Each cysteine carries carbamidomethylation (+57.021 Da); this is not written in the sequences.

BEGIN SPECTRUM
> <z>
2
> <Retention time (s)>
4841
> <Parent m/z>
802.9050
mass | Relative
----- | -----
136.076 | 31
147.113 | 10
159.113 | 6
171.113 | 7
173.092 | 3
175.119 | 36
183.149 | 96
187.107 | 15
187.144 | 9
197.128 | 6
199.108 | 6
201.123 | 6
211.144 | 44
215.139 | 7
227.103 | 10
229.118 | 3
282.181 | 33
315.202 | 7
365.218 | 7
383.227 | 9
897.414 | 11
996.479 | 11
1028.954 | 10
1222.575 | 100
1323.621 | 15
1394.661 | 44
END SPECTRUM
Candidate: PIATPEVYAEMLN(deam)R (very likely)
Elemental formula: C71H113N17O23S | Error: +2.4 ppm | Share of listed intensity explained: 87% | Bonds covered: 6 of 13
Assignments:
136.08 immonium Y
171.11 int TP-CO
173.09 int AT
175.12 y1
183.15 a2
199.11 int TP
201.12 int EV-CO
211.14 b2
227.10 int PE
229.12 int EV
282.18 b3
365.22 b4-H2O
383.23 b4
897.41 y7
996.48 y8
1222.58 y10
1323.62 y11
1394.66 y12

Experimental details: Proteins were proteolysed with trypsin. Data acquired on Q Exactive.